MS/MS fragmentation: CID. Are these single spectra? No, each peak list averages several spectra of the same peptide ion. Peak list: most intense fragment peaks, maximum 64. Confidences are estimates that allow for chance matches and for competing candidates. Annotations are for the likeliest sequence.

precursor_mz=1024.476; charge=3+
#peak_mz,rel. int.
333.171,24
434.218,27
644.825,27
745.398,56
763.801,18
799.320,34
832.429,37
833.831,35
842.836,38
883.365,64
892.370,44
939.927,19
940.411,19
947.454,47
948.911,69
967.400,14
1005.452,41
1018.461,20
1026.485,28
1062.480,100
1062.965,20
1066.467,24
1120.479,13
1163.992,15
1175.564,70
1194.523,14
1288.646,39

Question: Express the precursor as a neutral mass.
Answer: Mass (neutral) 3070.406 Da, computed as (m/z − 1.00728) × 3.

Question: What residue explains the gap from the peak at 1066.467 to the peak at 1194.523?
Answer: That is a gap of 128.056, so it matches glutamine (Q) (residue mass 128.059).

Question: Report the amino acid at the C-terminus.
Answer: Lysine (K).

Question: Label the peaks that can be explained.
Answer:
mz,ion
333.171,y(3) +GEK
434.218,y(4) +T
745.398,y(7) +PTL
832.429,y(8) +S
947.454,y(9) +D
1062.480,y(10) +D
1175.564,y(11) +L
1288.646,y(12) +L
644.825,y(12)++
967.400,b(7)
1066.467,b(8) +V
1194.523,b(9) +Q
763.801,b(12)++ +GC(+57.02)D
799.320,b(13)++ +A
842.836,b(14)++ +S
892.370,b(15)++ +V
948.911,b(16)++ +L
1005.452,b(17)++ +L
1062.965,b(18)++ +D
1120.479,b(19)++ +D
1163.992,b(20)++ +S
833.831,b(14)-H2O++
883.365,b(15)-H2O++
1018.461,p-H2O+++

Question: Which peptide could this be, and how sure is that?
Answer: LFFHDC(+57.02)FVQGC(+57.02)DASVLLDDSPTLTGEK
Confidence in the match: almost certain

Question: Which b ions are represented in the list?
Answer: b7, b8, b9, b12, b13, b14, b15, b16, b17, b18, b19 and b20.

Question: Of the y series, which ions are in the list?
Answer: y3, y4, y7, y8, y9, y10, y11 and y12.

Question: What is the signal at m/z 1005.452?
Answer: The signal at m/z 1005.452 corresponds to b(17)++, namely the first 17 residues (LFFHDCFVQGCDASVLL), charge 2+.